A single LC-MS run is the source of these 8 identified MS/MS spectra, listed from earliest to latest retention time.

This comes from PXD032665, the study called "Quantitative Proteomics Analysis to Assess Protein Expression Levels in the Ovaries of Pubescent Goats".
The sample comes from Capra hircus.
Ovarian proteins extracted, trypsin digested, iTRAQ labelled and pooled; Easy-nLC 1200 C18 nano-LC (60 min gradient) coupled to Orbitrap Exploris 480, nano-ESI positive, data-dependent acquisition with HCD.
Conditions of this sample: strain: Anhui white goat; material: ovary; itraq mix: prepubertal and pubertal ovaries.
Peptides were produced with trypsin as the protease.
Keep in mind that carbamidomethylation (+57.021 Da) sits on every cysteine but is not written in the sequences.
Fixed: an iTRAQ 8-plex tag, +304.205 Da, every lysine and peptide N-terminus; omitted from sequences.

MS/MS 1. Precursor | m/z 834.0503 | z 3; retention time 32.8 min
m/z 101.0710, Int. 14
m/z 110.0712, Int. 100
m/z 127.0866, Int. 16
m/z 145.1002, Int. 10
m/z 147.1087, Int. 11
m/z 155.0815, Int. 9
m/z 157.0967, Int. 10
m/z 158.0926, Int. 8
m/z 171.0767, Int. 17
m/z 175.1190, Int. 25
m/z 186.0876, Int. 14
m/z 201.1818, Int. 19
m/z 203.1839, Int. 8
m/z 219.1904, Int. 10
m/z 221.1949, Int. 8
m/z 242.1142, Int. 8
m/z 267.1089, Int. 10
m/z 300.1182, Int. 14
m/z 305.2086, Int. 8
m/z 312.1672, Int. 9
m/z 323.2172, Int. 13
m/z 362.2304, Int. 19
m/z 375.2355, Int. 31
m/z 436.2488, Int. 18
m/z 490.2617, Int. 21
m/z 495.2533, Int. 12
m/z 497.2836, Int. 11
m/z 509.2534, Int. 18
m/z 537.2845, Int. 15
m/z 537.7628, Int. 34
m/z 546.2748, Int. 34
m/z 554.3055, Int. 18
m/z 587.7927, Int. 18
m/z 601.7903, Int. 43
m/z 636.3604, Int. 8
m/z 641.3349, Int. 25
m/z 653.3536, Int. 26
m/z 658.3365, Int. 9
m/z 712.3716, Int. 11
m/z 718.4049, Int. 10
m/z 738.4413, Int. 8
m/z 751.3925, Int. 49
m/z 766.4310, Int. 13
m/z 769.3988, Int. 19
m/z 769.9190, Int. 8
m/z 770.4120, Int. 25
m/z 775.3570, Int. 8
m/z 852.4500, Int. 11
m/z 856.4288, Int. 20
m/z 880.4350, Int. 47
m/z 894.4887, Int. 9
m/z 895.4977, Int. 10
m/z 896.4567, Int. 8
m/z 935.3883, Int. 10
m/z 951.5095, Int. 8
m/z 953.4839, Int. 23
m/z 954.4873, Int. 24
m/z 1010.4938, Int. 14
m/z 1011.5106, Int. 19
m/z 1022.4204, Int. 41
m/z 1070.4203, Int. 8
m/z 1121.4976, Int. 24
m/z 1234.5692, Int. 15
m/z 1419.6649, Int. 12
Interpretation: MTVDEHGQLVSCSM(+15.99)DDTVR, probability 99%
Share of listed intensity explained: 43% | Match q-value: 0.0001
Labelled peaks: 101.0710 is immonium Q, 110.0712 is immonium H, 158.0926 is y1-NH3, 175.1190 is y1, 375.2355 is y3, 436.2488 is b1, 490.2617 is y4, 509.2534 is b6(2+), 537.7628 is b7(2+), 601.7903 is b8(2+), 636.3604 is b3, 658.3365 is b9(2+), 751.3925 is b4, 775.3570 is y7-CH4SO, 880.4350 is b5, 935.3883 is y8-CH4SO, 1022.4204 is y9-CH4SO, 1234.5692 is y11-CH4SO

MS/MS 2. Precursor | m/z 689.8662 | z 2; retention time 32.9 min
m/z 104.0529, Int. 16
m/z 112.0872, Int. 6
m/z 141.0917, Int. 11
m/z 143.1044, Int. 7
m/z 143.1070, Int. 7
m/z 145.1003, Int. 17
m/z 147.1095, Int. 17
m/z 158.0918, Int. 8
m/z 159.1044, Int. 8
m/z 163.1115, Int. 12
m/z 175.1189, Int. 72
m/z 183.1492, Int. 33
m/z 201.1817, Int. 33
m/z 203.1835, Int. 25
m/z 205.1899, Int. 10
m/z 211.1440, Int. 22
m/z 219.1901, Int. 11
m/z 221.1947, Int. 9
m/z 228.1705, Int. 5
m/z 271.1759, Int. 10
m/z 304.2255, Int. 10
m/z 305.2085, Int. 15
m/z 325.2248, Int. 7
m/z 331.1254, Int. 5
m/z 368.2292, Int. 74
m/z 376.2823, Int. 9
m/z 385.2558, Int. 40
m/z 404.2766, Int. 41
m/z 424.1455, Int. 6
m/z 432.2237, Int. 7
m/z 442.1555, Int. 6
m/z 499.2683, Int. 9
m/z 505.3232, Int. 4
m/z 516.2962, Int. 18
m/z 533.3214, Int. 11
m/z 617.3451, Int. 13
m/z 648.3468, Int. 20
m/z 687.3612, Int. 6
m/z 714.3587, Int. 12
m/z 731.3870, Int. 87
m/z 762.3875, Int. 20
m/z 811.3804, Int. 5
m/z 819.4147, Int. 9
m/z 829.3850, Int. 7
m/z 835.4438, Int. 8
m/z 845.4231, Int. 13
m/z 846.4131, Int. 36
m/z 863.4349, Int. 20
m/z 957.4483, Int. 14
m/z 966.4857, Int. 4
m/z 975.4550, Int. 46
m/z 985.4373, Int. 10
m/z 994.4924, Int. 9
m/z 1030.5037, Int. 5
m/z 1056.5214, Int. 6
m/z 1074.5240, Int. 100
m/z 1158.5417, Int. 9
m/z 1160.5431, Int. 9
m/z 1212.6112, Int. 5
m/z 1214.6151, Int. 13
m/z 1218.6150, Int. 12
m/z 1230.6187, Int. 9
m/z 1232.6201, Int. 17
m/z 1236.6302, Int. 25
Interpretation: VEDNTMPIR, probability 99%
Share of listed intensity explained: 68% | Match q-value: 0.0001
Labelled peaks: 104.0529 is immonium M, 112.0872 is immonium R-NH3, 158.0918 is y1-NH3, 175.1189 is y1, 183.1492 is PI-CO internal, 211.1440 is PI internal, 271.1759 is y2-NH3, 331.1254 is DNT internal, 368.2292 is y3-NH3, 376.2823 is a1, 385.2558 is y3, 404.2766 is b1, 499.2683 is y4-NH3, 505.3232 is a2, 516.2962 is y4, 533.3214 is b2, 617.3451 is y5, 648.3468 is b3, 714.3587 is y6-NH3, 731.3870 is y6, 762.3875 is b4, 829.3850 is y7-NH3, 835.4438 is a5, 845.4231 is b5-H2O, 846.4131 is y7, 863.4349 is b5, 957.4483 is y8-H2O, 966.4857 is a6, 975.4550 is y8, 994.4924 is b6, 1074.5240 is b7-NH3

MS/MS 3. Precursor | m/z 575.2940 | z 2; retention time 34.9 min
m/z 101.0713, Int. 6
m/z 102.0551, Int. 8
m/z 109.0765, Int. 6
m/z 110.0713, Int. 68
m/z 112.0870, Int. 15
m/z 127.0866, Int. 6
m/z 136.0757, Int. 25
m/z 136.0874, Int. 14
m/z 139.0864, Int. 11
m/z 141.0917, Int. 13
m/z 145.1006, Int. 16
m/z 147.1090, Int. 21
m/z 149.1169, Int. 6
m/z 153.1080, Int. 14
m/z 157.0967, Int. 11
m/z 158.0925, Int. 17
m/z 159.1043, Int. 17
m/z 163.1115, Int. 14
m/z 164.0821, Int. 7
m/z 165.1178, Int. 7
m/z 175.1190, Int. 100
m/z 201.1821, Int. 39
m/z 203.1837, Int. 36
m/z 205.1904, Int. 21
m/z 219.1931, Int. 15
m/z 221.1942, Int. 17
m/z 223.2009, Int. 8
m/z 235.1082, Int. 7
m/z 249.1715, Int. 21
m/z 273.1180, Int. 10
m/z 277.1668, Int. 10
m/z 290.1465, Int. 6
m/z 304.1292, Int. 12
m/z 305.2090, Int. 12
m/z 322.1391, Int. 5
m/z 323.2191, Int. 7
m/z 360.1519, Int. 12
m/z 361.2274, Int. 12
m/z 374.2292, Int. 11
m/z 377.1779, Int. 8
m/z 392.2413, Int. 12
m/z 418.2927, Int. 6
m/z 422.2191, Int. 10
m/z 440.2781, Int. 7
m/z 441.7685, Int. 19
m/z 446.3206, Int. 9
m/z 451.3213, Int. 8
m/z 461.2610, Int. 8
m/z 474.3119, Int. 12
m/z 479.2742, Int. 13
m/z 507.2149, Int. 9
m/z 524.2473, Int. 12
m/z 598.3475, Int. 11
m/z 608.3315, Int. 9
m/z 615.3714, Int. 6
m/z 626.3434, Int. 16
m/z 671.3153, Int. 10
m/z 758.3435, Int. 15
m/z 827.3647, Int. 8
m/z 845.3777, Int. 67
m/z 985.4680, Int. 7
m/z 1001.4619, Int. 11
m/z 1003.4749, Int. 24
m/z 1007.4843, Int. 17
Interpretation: SSFFSDR, probability 99%
Share of listed intensity explained: 28% | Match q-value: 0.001 | Source protein: RNA helicase (DDX3X, A0A452G0P2) | Protein's organism: Capra hircus
Labelled peaks: 112.0870 is immonium R-NH3, 158.0925 is y1-NH3, 175.1190 is y1, 273.1180 is y2-NH3, 290.1465 is y2, 360.1519 is y3-NH3, 377.1779 is y3, 392.2413 is b1, 461.2610 is b2-H2O, 479.2742 is b2, 507.2149 is y4-NH3, 524.2473 is y4, 598.3475 is a3, 608.3315 is b3-H2O, 626.3434 is b3, 671.3153 is y5, 758.3435 is y6

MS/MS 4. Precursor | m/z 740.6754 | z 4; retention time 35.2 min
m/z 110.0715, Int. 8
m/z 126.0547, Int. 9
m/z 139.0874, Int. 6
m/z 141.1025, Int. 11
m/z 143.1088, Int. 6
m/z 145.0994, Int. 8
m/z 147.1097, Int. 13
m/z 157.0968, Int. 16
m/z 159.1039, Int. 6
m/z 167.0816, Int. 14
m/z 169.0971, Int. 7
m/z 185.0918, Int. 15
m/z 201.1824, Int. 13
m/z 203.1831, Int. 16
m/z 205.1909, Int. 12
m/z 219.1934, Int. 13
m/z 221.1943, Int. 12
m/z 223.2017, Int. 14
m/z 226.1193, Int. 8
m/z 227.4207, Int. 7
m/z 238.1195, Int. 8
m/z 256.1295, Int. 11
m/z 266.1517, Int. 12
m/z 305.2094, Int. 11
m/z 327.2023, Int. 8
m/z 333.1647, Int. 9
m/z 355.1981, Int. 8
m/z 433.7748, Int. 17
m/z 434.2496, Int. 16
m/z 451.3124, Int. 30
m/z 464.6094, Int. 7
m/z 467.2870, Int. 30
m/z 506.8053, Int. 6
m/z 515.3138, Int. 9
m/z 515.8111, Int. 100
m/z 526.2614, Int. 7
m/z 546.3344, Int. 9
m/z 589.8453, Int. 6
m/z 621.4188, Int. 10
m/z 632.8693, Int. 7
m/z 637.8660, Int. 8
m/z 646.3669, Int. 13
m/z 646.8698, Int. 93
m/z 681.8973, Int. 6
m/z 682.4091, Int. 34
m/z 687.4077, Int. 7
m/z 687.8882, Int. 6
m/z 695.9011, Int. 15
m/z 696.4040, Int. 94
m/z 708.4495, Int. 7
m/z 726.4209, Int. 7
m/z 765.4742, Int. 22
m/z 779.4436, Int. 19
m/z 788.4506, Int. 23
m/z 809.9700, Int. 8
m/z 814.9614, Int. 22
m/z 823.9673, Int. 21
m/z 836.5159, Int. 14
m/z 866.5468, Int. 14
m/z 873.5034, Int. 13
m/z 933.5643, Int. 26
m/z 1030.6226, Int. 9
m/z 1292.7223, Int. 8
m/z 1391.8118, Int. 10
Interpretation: EKPQSNVPSAVPSPPAGSGLK, probability 99%
Share of listed intensity explained: 73% | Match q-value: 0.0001
Labelled peaks: 141.1025 is PA-CO internal, 157.0968 is PS-CO internal, 167.0816 is PS-H2O internal, 169.0971 is PA internal, 185.0918 is PS internal, 226.1193 is PQ internal, 238.1195 is PSA-H2O internal, 256.1295 is PSA internal, 305.2094 is cleaved tag, 355.1981 is VPSA internal, 433.7748 is b2(2+), 434.2496 is b1, 451.3124 is y1, 467.2870 is y7(2+), 506.8053 is y8-H2O(2+), 515.8111 is y8(2+), 526.2614 is PQSNV internal, 546.3344 is b4(2+), 589.8453 is b5(2+), 621.4188 is y3, 637.8660 is b6-H2O(2+), 646.8698 is b6(2+), 687.4077 is b7-H2O(2+), 687.8882 is b7-NH3(2+), 696.4040 is b7(2+), 708.4495 is y4, 765.4742 is y5, 779.4436 is b9-H2O(2+), 788.4506 is b9(2+), 814.9614 is b10-H2O(2+), 823.9673 is b10(2+), 836.5159 is y6, 866.5468 is b2, 873.5034 is b11(2+), 933.5643 is y7, 1030.6226 is y8, 1292.7223 is b6, 1391.8118 is b7

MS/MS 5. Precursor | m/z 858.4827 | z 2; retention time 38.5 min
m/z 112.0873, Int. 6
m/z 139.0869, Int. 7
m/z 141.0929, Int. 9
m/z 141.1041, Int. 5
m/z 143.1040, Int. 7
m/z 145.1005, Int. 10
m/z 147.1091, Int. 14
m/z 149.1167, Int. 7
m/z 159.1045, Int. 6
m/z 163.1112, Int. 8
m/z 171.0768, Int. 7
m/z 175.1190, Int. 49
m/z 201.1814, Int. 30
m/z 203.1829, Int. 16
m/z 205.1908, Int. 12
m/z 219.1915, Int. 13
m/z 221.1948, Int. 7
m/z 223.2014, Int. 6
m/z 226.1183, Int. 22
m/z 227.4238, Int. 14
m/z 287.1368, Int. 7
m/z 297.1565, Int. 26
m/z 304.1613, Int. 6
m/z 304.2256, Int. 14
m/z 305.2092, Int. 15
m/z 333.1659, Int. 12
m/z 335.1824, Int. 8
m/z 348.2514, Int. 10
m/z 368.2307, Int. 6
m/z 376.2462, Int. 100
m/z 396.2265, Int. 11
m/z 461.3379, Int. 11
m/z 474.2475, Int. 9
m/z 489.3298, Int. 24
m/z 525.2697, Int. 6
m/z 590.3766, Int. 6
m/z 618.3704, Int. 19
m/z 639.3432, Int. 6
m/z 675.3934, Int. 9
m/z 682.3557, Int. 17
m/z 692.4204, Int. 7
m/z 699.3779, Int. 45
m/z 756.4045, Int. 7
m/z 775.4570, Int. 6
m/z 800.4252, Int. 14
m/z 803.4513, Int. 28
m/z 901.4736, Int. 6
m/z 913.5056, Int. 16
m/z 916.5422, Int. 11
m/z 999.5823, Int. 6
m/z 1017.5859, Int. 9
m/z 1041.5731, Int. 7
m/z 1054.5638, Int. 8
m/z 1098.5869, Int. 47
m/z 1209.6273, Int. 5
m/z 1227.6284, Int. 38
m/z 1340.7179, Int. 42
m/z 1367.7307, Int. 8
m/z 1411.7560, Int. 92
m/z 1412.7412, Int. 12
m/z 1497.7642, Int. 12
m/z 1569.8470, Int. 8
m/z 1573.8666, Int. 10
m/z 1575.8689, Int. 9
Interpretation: ALEGQLTPQAVER, probability 99%
Share of listed intensity explained: 58% | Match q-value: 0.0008
Labelled peaks: 112.0873 is immonium R-NH3, 175.1190 is y1, 226.1183 is PQ internal, 287.1368 is y2-NH3, 297.1565 is PQA internal, 304.1613 is y2, 305.2092 is cleaved tag, 348.2514 is a1, 376.2462 is b1, 461.3379 is a2, 489.3298 is b2, 590.3766 is a3, 618.3704 is b3, 675.3934 is b4, 682.3557 is y6-NH3, 699.3779 is y6, 775.4570 is a5, 800.4252 is y7, 803.4513 is b5, 913.5056 is y8, 916.5422 is b6, 999.5823 is b7-H2O, 1017.5859 is b7, 1041.5731 is y9, 1098.5869 is y10, 1209.6273 is y11-H2O, 1227.6284 is y11, 1340.7179 is y12

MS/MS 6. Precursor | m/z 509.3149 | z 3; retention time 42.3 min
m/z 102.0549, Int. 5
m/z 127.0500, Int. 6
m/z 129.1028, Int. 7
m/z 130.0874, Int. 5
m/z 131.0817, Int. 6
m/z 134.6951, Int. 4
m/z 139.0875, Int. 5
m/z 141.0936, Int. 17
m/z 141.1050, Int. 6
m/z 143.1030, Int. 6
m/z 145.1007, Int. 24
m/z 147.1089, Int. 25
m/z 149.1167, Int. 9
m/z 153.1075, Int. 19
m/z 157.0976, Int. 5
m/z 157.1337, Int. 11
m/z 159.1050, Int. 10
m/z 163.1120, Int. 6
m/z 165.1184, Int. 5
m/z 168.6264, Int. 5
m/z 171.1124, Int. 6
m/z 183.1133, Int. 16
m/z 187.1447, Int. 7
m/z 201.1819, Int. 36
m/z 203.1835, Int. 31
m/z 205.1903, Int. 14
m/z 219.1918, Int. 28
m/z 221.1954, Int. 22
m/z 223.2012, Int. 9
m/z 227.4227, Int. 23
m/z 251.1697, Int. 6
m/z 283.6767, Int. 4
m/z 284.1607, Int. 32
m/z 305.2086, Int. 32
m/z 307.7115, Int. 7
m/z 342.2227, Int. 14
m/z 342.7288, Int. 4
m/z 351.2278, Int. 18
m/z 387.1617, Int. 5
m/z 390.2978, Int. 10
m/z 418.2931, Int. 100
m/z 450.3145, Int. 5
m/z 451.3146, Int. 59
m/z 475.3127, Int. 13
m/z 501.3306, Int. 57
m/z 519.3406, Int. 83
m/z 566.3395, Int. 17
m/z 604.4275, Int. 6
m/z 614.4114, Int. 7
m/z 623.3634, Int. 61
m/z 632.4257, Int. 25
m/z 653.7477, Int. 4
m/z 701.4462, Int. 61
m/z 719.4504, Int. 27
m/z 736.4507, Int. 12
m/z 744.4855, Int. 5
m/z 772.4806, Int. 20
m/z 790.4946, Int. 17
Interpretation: LTISALGDK, probability 99%
Share of listed intensity explained: 55% | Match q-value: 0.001
Labelled peaks: 171.1124 is LG internal, 283.6767 is y2(2+), 305.2086 is cleaved tag, 390.2978 is a1, 418.2931 is b1, 451.3146 is y1, 501.3306 is b2-H2O, 519.3406 is b2, 566.3395 is y2, 604.4275 is a3, 614.4114 is b3-H2O, 623.3634 is y3, 632.4257 is b3, 701.4462 is b4-H2O, 719.4504 is b4, 736.4507 is y4, 772.4806 is b5-H2O, 790.4946 is b5

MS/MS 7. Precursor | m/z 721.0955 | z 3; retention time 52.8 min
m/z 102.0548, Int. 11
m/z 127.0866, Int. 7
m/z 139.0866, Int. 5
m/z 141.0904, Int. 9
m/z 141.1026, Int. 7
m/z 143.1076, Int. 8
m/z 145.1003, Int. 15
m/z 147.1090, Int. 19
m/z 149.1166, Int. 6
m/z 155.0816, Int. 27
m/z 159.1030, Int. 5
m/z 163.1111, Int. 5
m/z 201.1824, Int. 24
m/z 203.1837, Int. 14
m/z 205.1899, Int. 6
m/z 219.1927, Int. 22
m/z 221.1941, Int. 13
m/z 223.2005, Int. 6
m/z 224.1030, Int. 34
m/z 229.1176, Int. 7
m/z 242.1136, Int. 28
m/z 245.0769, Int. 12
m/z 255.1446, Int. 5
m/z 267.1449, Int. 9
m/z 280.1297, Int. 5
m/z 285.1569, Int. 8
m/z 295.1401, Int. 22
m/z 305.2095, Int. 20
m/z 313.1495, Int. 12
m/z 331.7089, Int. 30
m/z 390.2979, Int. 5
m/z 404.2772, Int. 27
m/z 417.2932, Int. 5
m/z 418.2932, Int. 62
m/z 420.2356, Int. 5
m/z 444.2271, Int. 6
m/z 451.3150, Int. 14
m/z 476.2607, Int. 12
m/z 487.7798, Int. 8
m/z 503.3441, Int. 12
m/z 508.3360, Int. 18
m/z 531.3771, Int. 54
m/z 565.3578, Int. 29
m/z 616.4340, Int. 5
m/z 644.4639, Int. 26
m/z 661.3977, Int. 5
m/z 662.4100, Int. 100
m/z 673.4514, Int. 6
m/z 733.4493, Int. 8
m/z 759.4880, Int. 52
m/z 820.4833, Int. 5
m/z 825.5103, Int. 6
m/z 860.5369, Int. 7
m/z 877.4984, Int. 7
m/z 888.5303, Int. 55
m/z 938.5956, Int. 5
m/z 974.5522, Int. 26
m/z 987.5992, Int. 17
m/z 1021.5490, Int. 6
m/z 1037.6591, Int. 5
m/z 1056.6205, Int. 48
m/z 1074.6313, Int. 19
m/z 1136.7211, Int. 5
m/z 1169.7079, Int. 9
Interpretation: LILDEVSLPGSAPGGK, probability 99%
Share of listed intensity explained: 70% | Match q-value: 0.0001
Labelled peaks: 102.0548 is immonium E, 127.0866 is PG-CO internal, 155.0816 is PG internal, 224.1030 is PGS-H2O internal, 229.1176 is LD internal, 242.1136 is PGS internal, 245.0769 is DE internal, 305.2095 is cleaved tag, 313.1495 is PGSA internal, 331.7089 is y4(2+), 390.2979 is a1, 418.2932 is b1, 451.3150 is y1, 487.7798 is y8(2+), 508.3360 is y2, 531.3771 is b2, 565.3578 is y3, 644.4639 is b3, 662.4100 is y4, 733.4493 is y5, 759.4880 is b4, 820.4833 is y6, 860.5369 is a5, 877.4984 is y7, 888.5303 is b5, 974.5522 is y8, 987.5992 is b6, 1056.6205 is b7-H2O, 1074.6313 is b7, 1169.7079 is b8-H2O

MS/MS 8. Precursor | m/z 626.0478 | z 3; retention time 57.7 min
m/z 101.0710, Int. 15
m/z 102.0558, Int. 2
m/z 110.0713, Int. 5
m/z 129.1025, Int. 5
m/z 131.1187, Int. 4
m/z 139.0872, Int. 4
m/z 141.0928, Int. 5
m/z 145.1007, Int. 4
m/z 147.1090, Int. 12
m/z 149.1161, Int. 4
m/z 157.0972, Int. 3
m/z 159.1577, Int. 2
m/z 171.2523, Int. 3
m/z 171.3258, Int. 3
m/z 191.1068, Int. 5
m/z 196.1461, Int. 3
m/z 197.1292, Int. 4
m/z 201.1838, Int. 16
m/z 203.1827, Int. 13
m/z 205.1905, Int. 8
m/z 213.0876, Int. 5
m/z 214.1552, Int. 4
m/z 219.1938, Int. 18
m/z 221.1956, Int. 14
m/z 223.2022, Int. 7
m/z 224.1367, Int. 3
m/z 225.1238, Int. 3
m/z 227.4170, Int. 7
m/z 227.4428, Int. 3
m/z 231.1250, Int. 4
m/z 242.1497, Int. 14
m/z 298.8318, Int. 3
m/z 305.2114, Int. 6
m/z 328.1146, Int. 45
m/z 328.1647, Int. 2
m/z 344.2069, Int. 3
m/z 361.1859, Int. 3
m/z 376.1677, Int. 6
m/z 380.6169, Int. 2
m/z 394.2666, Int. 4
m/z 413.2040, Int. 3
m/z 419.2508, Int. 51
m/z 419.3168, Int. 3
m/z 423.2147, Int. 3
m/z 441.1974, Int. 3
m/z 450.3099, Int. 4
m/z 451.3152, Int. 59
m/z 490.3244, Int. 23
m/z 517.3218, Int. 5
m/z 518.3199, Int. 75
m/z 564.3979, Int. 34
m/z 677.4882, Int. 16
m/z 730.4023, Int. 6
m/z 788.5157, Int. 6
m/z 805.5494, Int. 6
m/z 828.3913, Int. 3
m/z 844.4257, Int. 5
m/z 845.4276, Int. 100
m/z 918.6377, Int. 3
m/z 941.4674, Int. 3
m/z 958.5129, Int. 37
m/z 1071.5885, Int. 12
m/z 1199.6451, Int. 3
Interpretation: NVPDDILQLLK, probability 99%
Share of listed intensity explained: 72% | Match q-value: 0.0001 | Source protein: Dipeptidase (DPEP2, A0A8C2RMU2) | Protein's organism: Capra hircus
Labelled peaks: 101.0710 is immonium Q, 197.1292 is VP internal, 213.0876 is PD internal, 214.1552 is LQ-CO internal, 242.1497 is LQ internal, 305.2114 is cleaved tag, 328.1146 is PDD internal, 419.2508 is b1, 441.1974 is PDDI internal, 451.3152 is y1, 490.3244 is a2, 518.3199 is b2, 564.3979 is y2, 677.4882 is y3, 730.4023 is b4, 788.5157 is y4-NH3, 805.5494 is y4, 828.3913 is b5-NH3, 845.4276 is b5, 918.6377 is y5, 941.4674 is b6-NH3, 958.5129 is b6, 1071.5885 is b7, 1199.6451 is b8